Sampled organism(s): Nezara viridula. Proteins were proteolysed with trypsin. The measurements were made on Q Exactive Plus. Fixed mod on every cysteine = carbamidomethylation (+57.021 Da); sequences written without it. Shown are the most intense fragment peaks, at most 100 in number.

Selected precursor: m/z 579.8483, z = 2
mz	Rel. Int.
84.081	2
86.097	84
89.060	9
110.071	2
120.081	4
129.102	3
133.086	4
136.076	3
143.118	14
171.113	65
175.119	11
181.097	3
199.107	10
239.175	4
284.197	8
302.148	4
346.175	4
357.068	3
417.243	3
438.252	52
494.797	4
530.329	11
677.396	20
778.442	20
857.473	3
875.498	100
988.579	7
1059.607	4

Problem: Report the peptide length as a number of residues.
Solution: Peptide length = 10 residues.

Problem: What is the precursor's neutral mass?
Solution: (m/z − 1.00728) × 2 = 1157.682 Da.

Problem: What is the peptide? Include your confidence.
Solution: VALPTFILER (confidence 99%)

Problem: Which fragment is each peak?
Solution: 875.498 y7, 86.097 imm(L/I), 171.113 b2, 438.252 y7++, 677.396 y5, 778.442 y6, 143.118 a2, 175.119 y1, 530.329 y4, 199.107 internal PT, 284.197 b3, 988.579 y8, 1059.607 y9, 120.081 imm(F), 494.797 y8++, 346.175 internal PTF, 417.243 y3, 181.097 internal PT-H2O